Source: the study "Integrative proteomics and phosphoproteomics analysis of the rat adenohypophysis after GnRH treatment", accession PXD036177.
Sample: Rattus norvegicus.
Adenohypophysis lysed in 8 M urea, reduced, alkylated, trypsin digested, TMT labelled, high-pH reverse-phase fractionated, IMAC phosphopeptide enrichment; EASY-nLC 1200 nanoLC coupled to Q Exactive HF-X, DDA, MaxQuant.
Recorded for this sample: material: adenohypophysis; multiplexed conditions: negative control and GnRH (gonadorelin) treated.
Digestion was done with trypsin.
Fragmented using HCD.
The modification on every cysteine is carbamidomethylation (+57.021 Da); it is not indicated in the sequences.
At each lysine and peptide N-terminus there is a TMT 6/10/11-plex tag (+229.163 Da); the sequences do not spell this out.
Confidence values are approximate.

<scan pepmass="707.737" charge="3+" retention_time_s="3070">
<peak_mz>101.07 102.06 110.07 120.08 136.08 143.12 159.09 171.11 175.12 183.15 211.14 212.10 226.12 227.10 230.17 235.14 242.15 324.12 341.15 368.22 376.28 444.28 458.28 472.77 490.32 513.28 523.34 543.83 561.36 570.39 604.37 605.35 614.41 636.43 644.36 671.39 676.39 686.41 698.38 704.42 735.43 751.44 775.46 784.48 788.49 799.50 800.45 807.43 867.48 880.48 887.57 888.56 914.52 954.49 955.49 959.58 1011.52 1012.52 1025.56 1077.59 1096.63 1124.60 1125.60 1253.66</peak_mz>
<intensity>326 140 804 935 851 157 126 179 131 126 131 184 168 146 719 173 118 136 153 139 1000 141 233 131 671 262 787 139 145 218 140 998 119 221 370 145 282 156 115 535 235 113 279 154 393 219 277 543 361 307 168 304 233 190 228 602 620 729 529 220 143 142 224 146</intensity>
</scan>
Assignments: 376.28 -> y1 | 523.34 -> y2 | 686.41 -> y3 | 800.45 -> y4 | 1025.56 -> y6 | 513.28 -> y6++ | 561.36 -> b3 | 676.39 -> b4 | 775.46 -> b5 | 959.58 -> b7 | 1096.63 -> b8 | 101.07 -> imm. Q | 110.07 -> imm. H | 120.08 -> imm. F | 136.08 -> imm. Y | 230.17 -> tag ion
Proposed sequence: ALFDVLAHPQNYFK [very strong, 99%]
Theoretical neutral mass: 2120.1824 Da; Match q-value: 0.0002; Measured neutral mass: 2120.189 Da
Apparently also in the isolation window: EVWYFGLQYVDNK, 3+, precursor 707.05. Ions: 458.28 -> b2 | 490.32 -> y2 | 605.35 -> y3 | 644.36 -> b3 | 704.42 -> y4 | 807.43 -> b4 | 867.48 -> y5 | 1011.52 -> b6 | 1124.60 -> b7